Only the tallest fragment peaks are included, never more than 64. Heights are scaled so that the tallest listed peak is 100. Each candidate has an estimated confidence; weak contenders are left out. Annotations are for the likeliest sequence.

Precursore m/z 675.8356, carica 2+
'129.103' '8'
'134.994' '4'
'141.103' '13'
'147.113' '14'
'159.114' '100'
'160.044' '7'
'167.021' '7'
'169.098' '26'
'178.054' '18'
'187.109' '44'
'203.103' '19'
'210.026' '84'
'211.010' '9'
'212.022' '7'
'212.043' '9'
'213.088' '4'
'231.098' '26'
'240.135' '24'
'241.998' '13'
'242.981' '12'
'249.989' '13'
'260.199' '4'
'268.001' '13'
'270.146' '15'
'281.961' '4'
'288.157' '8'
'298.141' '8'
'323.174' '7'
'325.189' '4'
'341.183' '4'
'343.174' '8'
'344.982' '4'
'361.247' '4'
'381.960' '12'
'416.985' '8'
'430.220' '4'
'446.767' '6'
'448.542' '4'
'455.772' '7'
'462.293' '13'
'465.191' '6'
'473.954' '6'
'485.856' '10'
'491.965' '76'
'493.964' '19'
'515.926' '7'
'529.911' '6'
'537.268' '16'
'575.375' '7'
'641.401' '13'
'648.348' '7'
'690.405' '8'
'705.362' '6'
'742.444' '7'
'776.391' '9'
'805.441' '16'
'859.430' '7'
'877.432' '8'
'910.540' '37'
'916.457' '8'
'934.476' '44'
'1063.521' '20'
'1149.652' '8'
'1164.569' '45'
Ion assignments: 147.11 is y(1); 260.20 is y(2); 361.25 is y(3); 462.29 is y(4); 575.38 is y(5); 690.41 is y(6); 805.44 is y(7); 934.48 is y(8); 1063.52 is y(9); 1164.57 is y(10); 187.11 is b(2); 288.16 is b(3); 129.10 is y(1)-H2O; 916.46 is y(8)-H2O; 169.10 is b(2)-H2O; 270.15 is b(3)-H2O; 159.11 is a(2)
Best match: SVTEEDDLTTIK [99%]
Elemental formula: C56H95N13O25; Intensity explained: 39%; Order not fixed by the main ion series: S1-V2

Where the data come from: Peptides were generated by digestion with trypsin. Spectra were acquired on Q Exactive.